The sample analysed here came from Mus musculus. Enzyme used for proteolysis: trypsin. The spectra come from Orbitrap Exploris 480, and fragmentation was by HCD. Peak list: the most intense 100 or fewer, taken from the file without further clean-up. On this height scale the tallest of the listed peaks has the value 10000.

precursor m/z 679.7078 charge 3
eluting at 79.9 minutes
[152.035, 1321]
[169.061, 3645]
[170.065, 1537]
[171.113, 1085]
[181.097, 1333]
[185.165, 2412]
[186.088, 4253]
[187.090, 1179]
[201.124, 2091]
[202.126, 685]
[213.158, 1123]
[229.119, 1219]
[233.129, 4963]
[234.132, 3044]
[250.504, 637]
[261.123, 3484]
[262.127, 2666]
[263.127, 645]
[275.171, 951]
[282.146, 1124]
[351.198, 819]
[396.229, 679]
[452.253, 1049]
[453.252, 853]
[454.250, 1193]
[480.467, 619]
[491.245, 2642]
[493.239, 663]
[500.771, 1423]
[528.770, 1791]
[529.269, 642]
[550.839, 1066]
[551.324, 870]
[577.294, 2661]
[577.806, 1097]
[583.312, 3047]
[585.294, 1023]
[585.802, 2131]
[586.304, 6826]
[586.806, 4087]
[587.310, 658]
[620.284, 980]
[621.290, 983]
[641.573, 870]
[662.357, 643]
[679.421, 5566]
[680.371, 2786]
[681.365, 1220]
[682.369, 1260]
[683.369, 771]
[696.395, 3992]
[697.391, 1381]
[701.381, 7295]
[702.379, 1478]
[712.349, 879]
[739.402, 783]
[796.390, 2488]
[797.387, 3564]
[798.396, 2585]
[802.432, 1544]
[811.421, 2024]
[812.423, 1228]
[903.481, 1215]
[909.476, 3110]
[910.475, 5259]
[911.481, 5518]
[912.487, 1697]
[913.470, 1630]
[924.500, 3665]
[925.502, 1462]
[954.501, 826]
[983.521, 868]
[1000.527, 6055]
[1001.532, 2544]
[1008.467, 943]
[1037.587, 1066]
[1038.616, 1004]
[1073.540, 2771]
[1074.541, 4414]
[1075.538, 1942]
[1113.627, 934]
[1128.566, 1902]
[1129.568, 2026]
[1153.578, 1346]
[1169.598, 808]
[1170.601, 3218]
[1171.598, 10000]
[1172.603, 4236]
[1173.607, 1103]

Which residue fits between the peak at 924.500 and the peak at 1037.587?
Spacing 113.087 -> leucine or isoleucine (L/I), residue mass 113.084.

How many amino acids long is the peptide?
Peptide length = 18 residues.

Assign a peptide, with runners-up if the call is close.
* IVEPKDEILPTTPISEQK (99%)

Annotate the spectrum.
y(2) 275.171, y(4) 491.245, y(6) 701.381, y(6)(2+) 351.198, y(7) 802.432, y(8) 903.481, y(9) 1000.527, y(9)(2+) 500.771, y(10) 1113.627, b(2) 213.158, b(6) 682.369, b(7) 811.421, b(8) 924.500, b(9) 1037.587, y(9)-17 983.521, b(8)-17(2+) 454.250, a(2) 185.165, PKDEI internal 583.312, PKDEIL internal 696.395, b(6) 13C 683.369, y(6) 13C 702.379, b(7) 13C 812.423, b(8) 13C 925.502, y(9) 13C 1001.532

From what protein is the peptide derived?
Small ribosomal subunit protein uS3 (Rps3, P62908), residues 210 to 227.

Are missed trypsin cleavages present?
The peptide has 1, after K5.